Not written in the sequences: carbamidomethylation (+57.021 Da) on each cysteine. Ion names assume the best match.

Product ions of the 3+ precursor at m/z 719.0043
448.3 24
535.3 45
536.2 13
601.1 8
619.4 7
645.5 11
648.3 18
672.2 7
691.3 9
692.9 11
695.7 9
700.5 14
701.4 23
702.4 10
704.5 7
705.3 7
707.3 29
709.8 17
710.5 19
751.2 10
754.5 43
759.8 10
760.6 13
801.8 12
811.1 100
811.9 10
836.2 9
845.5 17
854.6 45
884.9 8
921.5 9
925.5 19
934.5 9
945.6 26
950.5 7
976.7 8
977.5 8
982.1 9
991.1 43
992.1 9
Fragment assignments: 448.3 -> y3, 535.3 -> y4, 648.3 -> y5, 759.8 -> y15^2+, 884.9 -> y17^2+, 836.2 -> b8, 754.5 -> b15^2+, 811.1 -> b16^2+, 854.6 -> b17^2+, 934.5 -> b18^2+, 991.1 -> b19^2+, 619.4 -> b5-18, 691.3 -> b6-17, 845.5 -> b17-18^2+, 925.5 -> b18-18^2+, 982.1 -> b19-18^2+, 695.7 -> y13^2+ or b14-18^2+, 536.2 -> y4 isotope
Rank 1: EQESYAGAGSVAEEVLSCIR
Estimated probability: 90%
Modified residues: only the fixed ones; Formula: C89H143N25O35S; Precursor mass error: +0.5 ppm; Intensity explained: 61%; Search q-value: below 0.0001; Order taken from the database: E1-E3, S4-Y5, A6-A8, G9-V15

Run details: The sample comes from Magallana gigas. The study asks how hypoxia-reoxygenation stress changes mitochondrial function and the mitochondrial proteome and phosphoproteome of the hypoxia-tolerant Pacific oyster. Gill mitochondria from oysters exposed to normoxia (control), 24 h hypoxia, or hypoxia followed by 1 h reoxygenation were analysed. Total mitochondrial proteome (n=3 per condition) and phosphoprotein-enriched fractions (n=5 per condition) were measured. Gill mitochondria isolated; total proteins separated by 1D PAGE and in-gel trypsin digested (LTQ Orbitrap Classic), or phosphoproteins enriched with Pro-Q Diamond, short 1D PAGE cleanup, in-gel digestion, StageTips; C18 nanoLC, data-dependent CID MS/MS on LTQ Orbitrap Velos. Experimental condition: material: gill mitochondria; extract: phosphoprotein-enriched mitochondrial proteins. Proteins were subjected to digestion with trypsin. MS2 resolution: low (0.5 m/z tolerance).